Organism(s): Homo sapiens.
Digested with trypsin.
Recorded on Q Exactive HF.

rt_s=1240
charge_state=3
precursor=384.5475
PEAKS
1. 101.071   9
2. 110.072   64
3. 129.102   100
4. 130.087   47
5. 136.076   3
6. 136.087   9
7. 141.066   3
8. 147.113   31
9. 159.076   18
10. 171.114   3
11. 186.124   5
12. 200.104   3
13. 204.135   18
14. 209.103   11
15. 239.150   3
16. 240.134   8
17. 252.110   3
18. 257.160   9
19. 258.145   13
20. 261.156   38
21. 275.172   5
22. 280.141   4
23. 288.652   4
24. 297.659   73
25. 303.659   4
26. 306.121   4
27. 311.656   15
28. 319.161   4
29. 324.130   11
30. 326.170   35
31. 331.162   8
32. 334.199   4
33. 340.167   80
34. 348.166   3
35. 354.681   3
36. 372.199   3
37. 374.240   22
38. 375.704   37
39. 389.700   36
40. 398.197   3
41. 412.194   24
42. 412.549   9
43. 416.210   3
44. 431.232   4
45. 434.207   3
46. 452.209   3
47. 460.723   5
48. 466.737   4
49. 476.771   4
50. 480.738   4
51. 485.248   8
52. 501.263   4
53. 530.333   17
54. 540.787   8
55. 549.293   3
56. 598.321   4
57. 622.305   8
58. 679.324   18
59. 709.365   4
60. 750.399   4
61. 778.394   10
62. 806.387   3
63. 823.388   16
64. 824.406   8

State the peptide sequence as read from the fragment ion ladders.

The neutral mass is 1150.621 Da for the 3+ precursor at m/z 384.5475.

y series, read from the C-terminus, starting from water plus a proton (19.018):
y1 147.113: +128.095 = K
y2 204.135: +57.022 = G
y3 261.156: +57.021 = G
y4 374.240: +113.084 = L/I
y(n) 530.333: +156.093 = perhaps R, or G + V (order unknown)
Between the last y ion and the whole peptide (MH+): 621.29 = an open gap

b series, N-terminal end first, starting from the mass of a proton (1.007):
b2 200.104: +199.097 = perhaps A + Q (order unknown)
b4 485.248: +285.144 = perhaps E + R, or V + W (order unknown)
b5 622.305: +137.057 = H
b6 679.324: +57.019 = G
b7 778.394: +99.070 = V

Sequence with mass gaps: [199.097][285.144]HGVLGGK. Leu and Ile weigh the same, so both are written L.

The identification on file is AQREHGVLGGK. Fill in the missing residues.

199.097 = AQ (calculated 199.096)
285.144 = RE (calculated 285.144)
Total: 1150.621 Da calculated, 1150.621 Da from the precursor.

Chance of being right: 99%
Peak labels: 147.113 y1+ | 204.135 y2+ | 261.156 y3+ | 374.240 y4+ | 530.333 y6+ | 334.199 y7++ | 476.771 y9++ | 200.104 b2+ | 485.248 b4+ | 622.305 b5+ | 311.656 b5++ | 679.324 b6+ | 340.167 b6++ | 778.394 b7+ | 389.700 b7++ | 129.102 y1-H2O+ | 130.087 y1-NH3+ | 186.124 y2-H2O+ | 331.162 b6-H2O++ | 750.399 a7+ | 171.114 internal LG | 306.121 internal EHG-H2O | 324.130 internal EHG | 101.071 imm. Q | 110.072 imm. H